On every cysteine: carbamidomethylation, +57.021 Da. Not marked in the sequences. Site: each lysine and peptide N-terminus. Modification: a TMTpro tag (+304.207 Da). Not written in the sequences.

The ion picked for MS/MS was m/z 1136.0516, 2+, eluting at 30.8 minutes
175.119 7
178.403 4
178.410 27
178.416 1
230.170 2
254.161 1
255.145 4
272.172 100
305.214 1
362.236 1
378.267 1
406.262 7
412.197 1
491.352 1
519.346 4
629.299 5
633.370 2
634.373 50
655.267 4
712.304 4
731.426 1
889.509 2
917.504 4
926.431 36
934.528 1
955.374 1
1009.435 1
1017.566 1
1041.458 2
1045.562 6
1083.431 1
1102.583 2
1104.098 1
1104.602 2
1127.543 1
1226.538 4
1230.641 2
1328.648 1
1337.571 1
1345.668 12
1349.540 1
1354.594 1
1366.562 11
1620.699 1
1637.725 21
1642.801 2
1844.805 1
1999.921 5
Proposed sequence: TLDPWQGQDPAEGGQDPR [0.99]
Modified residues: only the fixed ones
Molecular formula: C91[13C]7H148N26[15N]2O34
Calculated mass: 2270.0888 Da
Precursor mass error: -0.1 ppm
Intensity explained: 82%
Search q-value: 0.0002
Observed mass: 2270.089 Da
Order not fixed by the main ion series: P10-E12, G13-D16
Fragment assignments:
y2	272.172
b3	634.373
y9	926.431
y15	1637.725
b9	1345.668
y1	175.119
b1	406.262
b6	1045.562
b16	1999.921
y6	629.299
y2-NH3	255.145
b2	519.346
b5	917.504
PWQGQD internal	712.304
y12	1226.538
a5	889.509
y10	1041.458
b8	1230.641
b7	1102.583
b12	1642.801
y2-H2O	254.161
whole tag	305.214
y13-NH3	1337.571
y13	1354.594
PWQ internal	412.197
b9-NH3	1328.648
b4	731.426
a1	378.267
a6	1017.566
y15-NH3	1620.699
a2	491.352
precursor-NH3²⁺	1127.543

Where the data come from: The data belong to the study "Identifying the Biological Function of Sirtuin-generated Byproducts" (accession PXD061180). Species of origin: Homo sapiens. Sample conditions: strain: HCT116; material: cell lysate; extract: soluble fraction after 48-58 °C heat gradient; multiplexed treatments: water control, O-acetyl-ADP-ribose, ADP-ribose, nicotinamide, NAD, AMP (1 mM each). Enzymatic digestion was performed using trypsin. Fragment spectra were generated by HCD and measured on Orbitrap Fusion Lumos.